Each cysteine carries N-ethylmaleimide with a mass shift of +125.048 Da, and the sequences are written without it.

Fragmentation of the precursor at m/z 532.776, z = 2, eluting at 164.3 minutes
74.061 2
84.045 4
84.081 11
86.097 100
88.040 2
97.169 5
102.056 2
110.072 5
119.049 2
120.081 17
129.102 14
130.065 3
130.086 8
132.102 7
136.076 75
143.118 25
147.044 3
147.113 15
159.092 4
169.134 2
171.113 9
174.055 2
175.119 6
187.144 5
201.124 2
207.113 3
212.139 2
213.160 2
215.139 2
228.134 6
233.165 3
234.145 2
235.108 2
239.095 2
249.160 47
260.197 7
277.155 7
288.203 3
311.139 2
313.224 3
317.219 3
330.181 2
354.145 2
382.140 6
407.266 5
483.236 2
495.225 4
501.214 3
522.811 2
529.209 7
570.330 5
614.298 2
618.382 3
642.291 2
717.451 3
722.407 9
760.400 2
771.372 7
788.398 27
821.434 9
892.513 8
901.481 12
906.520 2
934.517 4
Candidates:
- YIW[Dioxidation]YFIK - 90%
PTMs: dioxidation on W3; Molecular formula: C56H73N9O12; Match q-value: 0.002; Protein match: Protein transport protein Sec31A (Sec31, A0A0B4LEZ1); Protein positions: 447-453; Taxon: Drosophila melanogaster; Neutral mass: 1063.537 Da; Residues the ladder does not order: none
Peak labels: [(84.081, "Imm-K-NH3"), (86.097, "Imm-L/I"), (120.081, "Imm-F"), (129.102, "y1-H2O"), (130.086, "y1-NH3"), (136.076, "Imm-Y"), (147.113, "y1"), (159.092, "Imm-W"), (249.160, "a2"), (260.197, "y2"), (277.155, "b2"), (311.139, "internal YF"), (354.145, "internal W[Dioxidation]Y-CO"), (382.140, "internal W[Dioxidation]Y"), (407.266, "y3"), (495.225, "b3"), (529.209, "internal W[Dioxidation]YF"), (570.330, "y4"), (642.291, "internal IW[Dioxidation]YF"), (771.372, "y5-NH3"), (788.398, "y5"), (901.481, "y6")]

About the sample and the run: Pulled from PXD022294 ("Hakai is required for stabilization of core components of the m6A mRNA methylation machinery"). The sample is from Drosophila melanogaster. Recorded for this sample: strain: S2R+; material: cells; genotype: control knockdown (lacZ dsRNA). The sample was digested using trypsin. Instrument and fragmentation method: Q Exactive Plus, HCD.